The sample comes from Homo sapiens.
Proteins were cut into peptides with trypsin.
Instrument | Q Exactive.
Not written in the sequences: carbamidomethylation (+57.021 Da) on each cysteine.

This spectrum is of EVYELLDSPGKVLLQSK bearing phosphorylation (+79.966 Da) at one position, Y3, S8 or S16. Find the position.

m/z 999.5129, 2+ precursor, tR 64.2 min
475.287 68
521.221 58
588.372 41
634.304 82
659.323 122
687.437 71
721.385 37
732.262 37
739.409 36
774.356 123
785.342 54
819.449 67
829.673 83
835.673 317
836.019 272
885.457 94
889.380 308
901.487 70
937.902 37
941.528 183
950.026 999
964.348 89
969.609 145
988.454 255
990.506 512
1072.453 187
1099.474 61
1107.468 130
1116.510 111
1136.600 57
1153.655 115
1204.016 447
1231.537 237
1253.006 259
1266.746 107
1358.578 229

The modification is placed on S8, which gives EVYELLDS(ph)PGKVLLQSK. Placement on S8 fits b4 at 521.221, b5 at 634.304 and y10 at 1136.600; placement on Y3 does not. ion(s): y4 at 475.287, y6 at 687.437 and y9 at 969.609 | fits: S8 | does not fit: S16.

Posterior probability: 99%
Fragment matches: 475.287 = y4 | 521.221 = b4 | 588.372 = y5 | 634.304 = b5 | 687.437 = y6 | 739.409 = y13++ | 885.457 = y15++ | 969.609 = y9 | 990.506 = parent-H2O++ | 1136.600 = y10 | 1153.655 = y11-H3PO4 | 1266.746 = y12-H3PO4